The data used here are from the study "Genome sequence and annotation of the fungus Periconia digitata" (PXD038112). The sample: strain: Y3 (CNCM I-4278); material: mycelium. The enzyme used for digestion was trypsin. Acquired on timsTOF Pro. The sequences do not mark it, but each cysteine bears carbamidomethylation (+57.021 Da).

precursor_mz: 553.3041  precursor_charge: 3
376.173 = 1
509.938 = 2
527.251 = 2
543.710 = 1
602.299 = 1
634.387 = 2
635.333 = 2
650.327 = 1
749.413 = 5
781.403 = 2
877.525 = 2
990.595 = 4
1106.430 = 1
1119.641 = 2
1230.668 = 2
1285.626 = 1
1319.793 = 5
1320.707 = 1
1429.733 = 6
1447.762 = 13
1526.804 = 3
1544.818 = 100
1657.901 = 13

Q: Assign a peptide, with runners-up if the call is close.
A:
* IPQAEELKDLFNLK (very strong, 99%)

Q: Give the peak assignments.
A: y5 at 634.39; y6 at 749.41; b7 at 781.40; y8 at 990.60; y9 at 1119.64; y10-H2O at 1230.67; y12 at 1447.76; y13-H2O at 1526.80; y13 at 1544.82; p at 1657.90

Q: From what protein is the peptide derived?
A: NADP-dependent mannitol dehydrogenase (PDIGIT_LOCUS2583, A0A9W4U528), residues 5 to 18.

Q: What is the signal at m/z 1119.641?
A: Assignment for m/z 1119.641: y9, i.e. the last 9 residues (ELKDLFNLK), charge 1+.

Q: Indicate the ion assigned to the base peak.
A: m/z 1544.818, ion y13, the last 13 residues (PQAEELKDLFNLK), charge 1+.

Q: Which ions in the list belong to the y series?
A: y5, y6, y8, y9, y12 and y13.